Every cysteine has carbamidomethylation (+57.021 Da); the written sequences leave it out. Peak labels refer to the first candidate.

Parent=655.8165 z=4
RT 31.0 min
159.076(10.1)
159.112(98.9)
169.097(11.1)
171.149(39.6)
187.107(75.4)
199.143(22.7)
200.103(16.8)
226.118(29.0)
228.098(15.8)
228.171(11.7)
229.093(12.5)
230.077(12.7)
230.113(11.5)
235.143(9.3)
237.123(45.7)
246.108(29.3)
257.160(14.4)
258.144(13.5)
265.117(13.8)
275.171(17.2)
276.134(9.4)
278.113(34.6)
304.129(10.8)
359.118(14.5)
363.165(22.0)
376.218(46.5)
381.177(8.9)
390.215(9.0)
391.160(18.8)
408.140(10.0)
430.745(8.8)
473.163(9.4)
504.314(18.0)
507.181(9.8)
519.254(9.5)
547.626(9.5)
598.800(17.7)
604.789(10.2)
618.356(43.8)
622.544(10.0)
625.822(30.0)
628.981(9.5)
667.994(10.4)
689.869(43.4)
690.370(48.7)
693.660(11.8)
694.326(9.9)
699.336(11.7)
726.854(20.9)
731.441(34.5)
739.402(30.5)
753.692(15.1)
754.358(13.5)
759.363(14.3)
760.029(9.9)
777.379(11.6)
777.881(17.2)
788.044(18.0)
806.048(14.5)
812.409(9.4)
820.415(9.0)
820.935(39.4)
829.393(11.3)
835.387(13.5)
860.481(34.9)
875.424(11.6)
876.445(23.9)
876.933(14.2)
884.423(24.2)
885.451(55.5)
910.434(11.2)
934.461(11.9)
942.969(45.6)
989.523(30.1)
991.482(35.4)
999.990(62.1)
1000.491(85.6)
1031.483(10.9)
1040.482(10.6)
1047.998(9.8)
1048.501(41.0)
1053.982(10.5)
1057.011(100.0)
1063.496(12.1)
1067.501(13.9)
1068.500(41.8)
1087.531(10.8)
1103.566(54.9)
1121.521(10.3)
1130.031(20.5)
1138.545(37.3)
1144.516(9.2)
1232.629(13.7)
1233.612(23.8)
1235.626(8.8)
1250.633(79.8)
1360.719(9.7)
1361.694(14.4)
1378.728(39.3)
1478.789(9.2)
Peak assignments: y2 = 275.17; y3 = 376.22; y4 = 504.31; y5 = 618.36; y6 = 731.44; y7 = 860.48; y7++ = 430.75; y8 = 989.52; y9 = 1103.57; y10 = 1250.63; y10++ = 625.82; y11 = 1378.73; y11++ = 689.87; y12++ = 739.40; y13++ = 820.94; y13+++ = 547.63; y14++ = 885.45; y15++ = 942.97; y15+++ = 628.98; y16++ = 999.99; y17++ = 1057.01; y18++ = 1138.55; b2 = 187.11; y2-H2O = 257.16; y2-NH3 = 258.14; y10-H2O = 1232.63; y10-NH3 = 1233.61; y11-H2O = 1360.72; y11-NH3 = 1361.69; y14-H2O++ = 876.45; y15-NH3++ = 934.46; y16-NH3++ = 991.48; y17-H2O++ = 1048.00; y17-NH3++ = 1048.50; y18-NH3++ = 1130.03; b2-H2O = 169.10; b3-H2O = 226.12; a2 = 159.11; int GT = 159.08; int SGT-H2O = 228.10; int VK = 228.17; int NN = 229.09; int ND = 230.08; int TQ = 230.11; int TY-CO = 237.12; int SGT = 246.11; int TY = 265.12; int YN = 278.11; int NDE = 359.12; int KFN = 390.22; int FNE = 391.16; int DEY = 408.14; int NNDE = 473.16; int YNND = 507.18; int KFNE = 519.25; y11++ isotope = 690.37; y16++ isotope = 1000.49
Proposed sequence: VSGTYNNDEYVKFNEELNKTQK
Reliability: almost certain, 99%
Other possibilities: none found
Modified residues: none | Calculated monoisotopic mass: 2619.2453 Da | Mass error: -3.2 ppm | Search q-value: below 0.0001 | From protein: Hypothetical lipoprotein (Fjoh_4343, A5FBR6) | Neutral mass: 2619.237 Da | Order not fixed by the main ion series: V1-S2, G3-T4, Q21-K22

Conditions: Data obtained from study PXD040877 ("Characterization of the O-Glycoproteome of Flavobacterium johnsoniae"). Sample from Flavobacterium johnsoniae UW101. Experimental condition: strain: UW101; extract: SDS-PAGE gel bands, trypsin digest. The digestion used trypsin. Instrument: Orbitrap Fusion Lumos.